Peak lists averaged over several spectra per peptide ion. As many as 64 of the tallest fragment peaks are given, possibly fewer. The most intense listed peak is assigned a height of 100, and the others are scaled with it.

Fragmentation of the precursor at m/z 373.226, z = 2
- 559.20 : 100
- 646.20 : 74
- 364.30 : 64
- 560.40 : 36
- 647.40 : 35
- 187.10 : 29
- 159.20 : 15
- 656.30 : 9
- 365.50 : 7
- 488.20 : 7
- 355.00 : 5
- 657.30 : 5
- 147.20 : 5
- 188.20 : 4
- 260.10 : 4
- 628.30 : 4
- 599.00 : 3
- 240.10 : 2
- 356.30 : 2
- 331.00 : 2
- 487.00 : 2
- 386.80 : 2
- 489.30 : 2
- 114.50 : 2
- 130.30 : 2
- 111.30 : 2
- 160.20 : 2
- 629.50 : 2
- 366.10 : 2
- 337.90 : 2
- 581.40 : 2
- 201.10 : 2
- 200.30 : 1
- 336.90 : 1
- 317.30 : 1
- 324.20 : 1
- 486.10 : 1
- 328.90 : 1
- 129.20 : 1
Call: VSADILK
Chance of being right: 98%
PTMs: none; Molecular formula: C33H60N8O11; Explained intensity: 71%; Bond coverage: 5 of 6; Species: Escherichia coli
Marked peaks:
y1: 147.20
y2: 260.10
y4: 488.20
y5: 559.20
y6: 646.20
b2: 187.10
y3-17: 356.30
y6-18: 628.30
b3-18: 240.10
b4-18: 355.00
a2: 159.20
p-18(2+): 364.30
y4 13C: 489.30

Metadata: This sample is of Escherichia coli origin. Fragmentation method: CID. MS2 resolution: low (0.5 m/z tolerance).